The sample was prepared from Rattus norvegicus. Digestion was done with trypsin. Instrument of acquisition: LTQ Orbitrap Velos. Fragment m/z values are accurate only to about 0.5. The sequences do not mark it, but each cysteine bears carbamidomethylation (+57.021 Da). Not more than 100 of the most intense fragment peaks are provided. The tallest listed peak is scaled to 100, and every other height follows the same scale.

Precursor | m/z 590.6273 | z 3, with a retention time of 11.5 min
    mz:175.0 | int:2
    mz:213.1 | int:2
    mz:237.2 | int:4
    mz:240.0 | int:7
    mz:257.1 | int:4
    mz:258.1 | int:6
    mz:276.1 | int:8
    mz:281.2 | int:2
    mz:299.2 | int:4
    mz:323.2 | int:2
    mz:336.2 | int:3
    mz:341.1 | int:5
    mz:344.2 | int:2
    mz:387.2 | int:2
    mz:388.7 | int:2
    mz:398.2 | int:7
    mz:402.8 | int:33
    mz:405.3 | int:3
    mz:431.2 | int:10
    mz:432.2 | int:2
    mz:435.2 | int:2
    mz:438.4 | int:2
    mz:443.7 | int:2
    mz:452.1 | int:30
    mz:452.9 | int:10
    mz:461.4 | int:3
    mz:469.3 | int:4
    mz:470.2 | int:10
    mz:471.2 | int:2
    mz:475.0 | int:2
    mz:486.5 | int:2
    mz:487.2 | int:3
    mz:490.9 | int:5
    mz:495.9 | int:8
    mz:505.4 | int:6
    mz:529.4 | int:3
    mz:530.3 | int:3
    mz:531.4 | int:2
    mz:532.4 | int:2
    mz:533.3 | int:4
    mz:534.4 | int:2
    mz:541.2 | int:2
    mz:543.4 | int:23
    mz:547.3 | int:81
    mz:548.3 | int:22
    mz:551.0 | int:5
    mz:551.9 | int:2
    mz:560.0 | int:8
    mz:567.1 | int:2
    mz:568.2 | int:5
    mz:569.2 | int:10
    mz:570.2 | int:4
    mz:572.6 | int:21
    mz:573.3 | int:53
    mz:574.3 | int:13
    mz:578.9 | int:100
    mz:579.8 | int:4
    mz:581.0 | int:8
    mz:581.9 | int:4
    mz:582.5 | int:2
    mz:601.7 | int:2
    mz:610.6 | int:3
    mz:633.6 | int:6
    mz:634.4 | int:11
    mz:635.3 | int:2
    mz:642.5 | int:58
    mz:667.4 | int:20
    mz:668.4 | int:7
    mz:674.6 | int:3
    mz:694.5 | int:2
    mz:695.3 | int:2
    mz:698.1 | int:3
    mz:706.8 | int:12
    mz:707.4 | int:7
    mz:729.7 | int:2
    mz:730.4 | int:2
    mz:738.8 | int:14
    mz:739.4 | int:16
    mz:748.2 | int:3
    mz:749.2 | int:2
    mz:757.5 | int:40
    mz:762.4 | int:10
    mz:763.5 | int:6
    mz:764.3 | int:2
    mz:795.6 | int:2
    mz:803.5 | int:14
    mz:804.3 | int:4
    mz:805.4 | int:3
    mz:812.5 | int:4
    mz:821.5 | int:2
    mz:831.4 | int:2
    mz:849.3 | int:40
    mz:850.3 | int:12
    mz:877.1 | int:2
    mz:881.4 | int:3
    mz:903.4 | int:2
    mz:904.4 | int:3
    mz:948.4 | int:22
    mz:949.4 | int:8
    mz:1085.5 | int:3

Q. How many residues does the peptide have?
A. Peptide length = 15 residues.

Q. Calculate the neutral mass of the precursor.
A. A neutral mass of 1768.860 Da follows from (m/z − 1.00728) × 3.

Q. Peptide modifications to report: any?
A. No, none to report.

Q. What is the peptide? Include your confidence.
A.
#1 QQTEVVHVSQTQEEK: confident, 99%

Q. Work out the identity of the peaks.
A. 276.1 y2; 405.3 y3; 533.3 y4; 634.4 y5; 762.4 y6; 849.3 y7; 948.4 y8; 475.0 y8^2+; 1085.5 y9; 543.4 y9^2+; 642.5 y11^2+; 706.8 y12^2+; 757.5 y13^2+; 257.1 b2; 487.2 b4; 461.4 b8^2+; 240.0 b2-NH3; 341.1 b3-NH3; 469.3 b4-H2O; 470.2 b4-NH3; 667.4 b6-H2O; 402.8 b7-H2O^2+; 452.1 b8-H2O^2+; 738.8 b13-H2O^2+; 803.5 b14-H2O^2+; 569.2 b5-NH3 or b10^2+; 471.2 b4-NH3 isotope; 534.4 y4 isotope; 635.3 y5 isotope; 668.4 b6-H2O isotope; 763.5 y6 isotope; 850.3 y7 isotope; 949.4 y8 isotope